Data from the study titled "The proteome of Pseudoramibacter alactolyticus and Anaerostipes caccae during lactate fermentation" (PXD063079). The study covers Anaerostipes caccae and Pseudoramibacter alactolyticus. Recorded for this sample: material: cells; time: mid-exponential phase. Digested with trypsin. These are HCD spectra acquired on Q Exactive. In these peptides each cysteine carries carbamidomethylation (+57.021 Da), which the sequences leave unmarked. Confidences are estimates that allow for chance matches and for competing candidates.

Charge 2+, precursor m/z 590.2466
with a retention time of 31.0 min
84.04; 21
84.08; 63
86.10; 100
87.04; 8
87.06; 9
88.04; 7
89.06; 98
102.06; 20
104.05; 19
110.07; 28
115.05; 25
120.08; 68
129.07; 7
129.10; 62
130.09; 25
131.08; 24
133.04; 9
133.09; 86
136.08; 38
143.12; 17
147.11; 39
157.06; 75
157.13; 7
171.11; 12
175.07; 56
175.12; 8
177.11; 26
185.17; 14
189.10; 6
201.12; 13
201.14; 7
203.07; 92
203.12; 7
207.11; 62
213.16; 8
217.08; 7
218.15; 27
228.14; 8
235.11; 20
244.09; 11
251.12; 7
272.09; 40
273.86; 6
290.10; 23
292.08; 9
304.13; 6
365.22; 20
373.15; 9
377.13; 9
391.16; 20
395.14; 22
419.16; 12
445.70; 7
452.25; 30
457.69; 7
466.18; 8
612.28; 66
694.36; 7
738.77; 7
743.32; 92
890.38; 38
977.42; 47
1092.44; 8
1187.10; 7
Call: SDSFMCSFAK
Confidence: 99%
Elemental formula: C50H74N12O17S2; Error: +4.2 ppm; Matched intensity: 56%; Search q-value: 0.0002; From protein: Lipoprotein (ANACAC_00816, B0MB89); Residues: 103-112; Protein's organism: Anaerostipes caccae; Order not shown by the fragments: S1-D2
Ions assigned:
84.04; 21 <n/a>
84.08; 63 <immonium K-17>
86.10; 100 <n/a>
87.04; 8 <n/a>
87.06; 9 <n/a>
88.04; 7 <immonium D>
89.06; 98 <n/a>
102.06; 20 <n/a>
104.05; 19 <immonium M>
110.07; 28 <n/a>
115.05; 25 <n/a>
120.08; 68 <immonium F>
129.07; 7 <n/a>
129.10; 62 <y1-18>
130.09; 25 <y1-17>
131.08; 24 <n/a>
133.04; 9 <immonium C(cam)>
133.09; 86 <n/a>
136.08; 38 <n/a>
143.12; 17 <n/a>
147.11; 39 <y1>
157.06; 75 <n/a>
157.13; 7 <n/a>
171.11; 12 <n/a>
175.07; 56 <a2>
175.12; 8 <n/a>
177.11; 26 <n/a>
185.17; 14 <n/a>
189.10; 6 <n/a>
201.12; 13 <y2-17>
201.14; 7 <n/a>
203.07; 92 <b2>
203.12; 7 <n/a>
207.11; 62 <internal SF-28>
213.16; 8 <n/a>
217.08; 7 <n/a>
218.15; 27 <y2>
228.14; 8 <n/a>
235.11; 20 <internal SF>
244.09; 11 <n/a>
251.12; 7 <n/a>
272.09; 40 <b3-18>
273.86; 6 <n/a>
290.10; 23 <b3>
292.08; 9 <internal MC>
304.13; 6 <n/a>
365.22; 20 <y3>
373.15; 9 <n/a>
377.13; 9 <internal CSF-18>
391.16; 20 <n/a>
395.14; 22 <internal CSF>
419.16; 12 <b4-18>
445.70; 7 <y7^2>
452.25; 30 <y4>
457.69; 7 <n/a>
466.18; 8 <internal CSFA>
612.28; 66 <y5>
694.36; 7 <n/a>
738.77; 7 <n/a>
743.32; 92 <y6>
890.38; 38 <y7>
977.42; 47 <y8>
1092.44; 8 <n/a>
1187.10; 7 <n/a>